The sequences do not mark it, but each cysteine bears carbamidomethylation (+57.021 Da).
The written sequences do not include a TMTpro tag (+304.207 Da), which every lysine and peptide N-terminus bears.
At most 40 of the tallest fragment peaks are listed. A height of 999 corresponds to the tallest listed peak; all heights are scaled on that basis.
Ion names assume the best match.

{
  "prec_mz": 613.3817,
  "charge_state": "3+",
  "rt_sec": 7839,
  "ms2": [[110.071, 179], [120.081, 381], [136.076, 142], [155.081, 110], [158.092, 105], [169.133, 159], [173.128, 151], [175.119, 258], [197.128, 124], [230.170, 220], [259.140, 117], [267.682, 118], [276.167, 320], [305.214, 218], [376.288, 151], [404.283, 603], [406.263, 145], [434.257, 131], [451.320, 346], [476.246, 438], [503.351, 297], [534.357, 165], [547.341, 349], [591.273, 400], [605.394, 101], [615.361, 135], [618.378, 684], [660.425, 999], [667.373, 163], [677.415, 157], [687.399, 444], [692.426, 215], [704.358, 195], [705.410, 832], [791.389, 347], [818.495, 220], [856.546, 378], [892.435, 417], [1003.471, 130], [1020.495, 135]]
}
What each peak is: {"305.21": "cleaved tag", "406.26": "a1", "434.26": "b1", "451.32": "y1", "534.36": "y2-CH4SO", "547.34": "b2", "605.39": "y3-CH4SO", "660.43": "b3", "692.43": "y4-CH4SO", "856.55": "b5"}
Matches:
- ELLPVLISAM(+15.99)K - 0.99
Chemical formula: C72[13C]14H150N14[15N]4O22S
Mass error: -0.6 ppm
Bond coverage: 5 of 10
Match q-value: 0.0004
Protein: Vinculin (VCL, P18206)
Residues: 200-210
Protein's organism: Homo sapiens
Order not shown by the fragments: P4-V5, L6-M10
Likely co-fragmented peptide: VVDSLQTSLDAETR/3 at m/z 613.33, with y1 175.12, y2 276.17, y4 476.25, b2 503.35, y5 591.27, b3 618.38, y6 704.36, b4 705.41, y7 791.39, b5 818.50, y8 892.44, y9 1020.50

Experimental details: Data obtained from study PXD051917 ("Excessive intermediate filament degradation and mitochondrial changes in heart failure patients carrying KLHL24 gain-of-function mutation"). Sample species: Homo sapiens. Digestion protease: trypsin. Fragment spectra were generated by HCD and measured on Orbitrap Exploris 480.